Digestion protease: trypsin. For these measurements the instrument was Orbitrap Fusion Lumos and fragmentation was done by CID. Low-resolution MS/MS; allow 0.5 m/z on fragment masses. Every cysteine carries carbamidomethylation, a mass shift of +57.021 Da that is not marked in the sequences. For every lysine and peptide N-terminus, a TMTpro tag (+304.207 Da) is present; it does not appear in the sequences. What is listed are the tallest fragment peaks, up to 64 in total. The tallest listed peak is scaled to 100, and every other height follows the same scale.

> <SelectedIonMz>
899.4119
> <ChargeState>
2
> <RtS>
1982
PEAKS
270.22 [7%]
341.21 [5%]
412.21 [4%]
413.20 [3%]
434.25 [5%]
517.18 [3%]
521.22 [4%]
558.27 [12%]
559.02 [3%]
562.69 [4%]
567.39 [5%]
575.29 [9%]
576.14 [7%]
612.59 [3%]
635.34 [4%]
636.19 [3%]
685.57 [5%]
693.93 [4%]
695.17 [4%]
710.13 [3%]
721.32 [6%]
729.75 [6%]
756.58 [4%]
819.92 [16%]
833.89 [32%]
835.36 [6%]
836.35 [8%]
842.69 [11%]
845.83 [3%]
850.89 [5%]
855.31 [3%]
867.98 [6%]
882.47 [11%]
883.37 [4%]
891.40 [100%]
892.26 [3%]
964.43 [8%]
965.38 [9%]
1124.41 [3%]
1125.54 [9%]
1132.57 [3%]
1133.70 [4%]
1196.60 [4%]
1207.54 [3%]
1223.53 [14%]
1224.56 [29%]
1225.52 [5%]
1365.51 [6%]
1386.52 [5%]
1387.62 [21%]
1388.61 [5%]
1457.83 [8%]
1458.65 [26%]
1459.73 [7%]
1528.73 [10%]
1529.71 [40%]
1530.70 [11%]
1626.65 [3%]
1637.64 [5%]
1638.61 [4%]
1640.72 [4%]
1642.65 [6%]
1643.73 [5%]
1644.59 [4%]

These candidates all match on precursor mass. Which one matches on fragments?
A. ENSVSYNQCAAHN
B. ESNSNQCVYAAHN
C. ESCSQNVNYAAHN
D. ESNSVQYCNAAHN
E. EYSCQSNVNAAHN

B, namely ESNSNQCVYAAHN. The b and y ions that match come to 8 for A, 15 for B, 11 for C, 9 for D and 8 for E.

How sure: very high
Fragment assignments: b8 1223.53; y5-NH3 558.27; b11 1528.73; y5 575.29; b10 1457.83; b5 836.35; b6 964.43; y2 270.22; b1 434.25; y3 341.21; b9 1386.52; y4 412.21; b3 635.34; b2 521.22; b7 1124.41